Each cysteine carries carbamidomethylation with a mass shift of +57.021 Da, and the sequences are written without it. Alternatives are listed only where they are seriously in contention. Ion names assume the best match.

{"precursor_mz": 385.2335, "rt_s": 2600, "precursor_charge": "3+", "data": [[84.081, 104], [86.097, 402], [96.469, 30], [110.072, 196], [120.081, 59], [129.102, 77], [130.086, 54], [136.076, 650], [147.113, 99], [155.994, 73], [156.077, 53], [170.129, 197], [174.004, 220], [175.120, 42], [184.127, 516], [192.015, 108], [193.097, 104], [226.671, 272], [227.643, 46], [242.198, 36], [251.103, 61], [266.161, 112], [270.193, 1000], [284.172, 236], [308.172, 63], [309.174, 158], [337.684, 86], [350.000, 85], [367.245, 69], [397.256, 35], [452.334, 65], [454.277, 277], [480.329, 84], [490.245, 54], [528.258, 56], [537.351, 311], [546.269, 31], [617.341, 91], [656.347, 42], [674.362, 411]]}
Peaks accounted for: 147.113 [y1 +K], 284.172 [y2 +H], 397.256 [y3 +I], 454.277 [y4 +G], 227.643 [y4++], 617.341 [y5 +Y], 309.174 [y5++], 674.362 [y6 +G], 337.684 [y6++], 270.193 [b2 +RL], 367.245 [b3 +P], 184.127 [b3++], 480.329 [b4 +I], 537.351 [b5 +G], 129.102 [y1-H2O], 130.086 [y1-NH3], 266.161 [y2-H2O], 175.120 [b3-H2O++], 242.198 [a2], 452.334 [a4], 308.172 [internal GIH], 84.081 [immonium K-NH3], 86.097 [immonium L/I], 110.072 [immonium H], 136.076 [immonium Y]
Top hit: RLPIGYGIHK
Certainty: firm
Modifications: none | Formula: C54H88N16O12 | Precursor mass error: +1.7 ppm | Protein's organism: Pristionchus pacificus | Order not fixed by the main ion series: R1-L2

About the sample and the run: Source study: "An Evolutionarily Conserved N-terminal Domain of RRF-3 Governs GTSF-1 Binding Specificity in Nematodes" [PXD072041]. The study covers Caenorhabditis briggsae and Pristionchus pacificus. Cleaved with trypsin. Instrument used: Q Exactive Plus. Fragmentation used: HCD.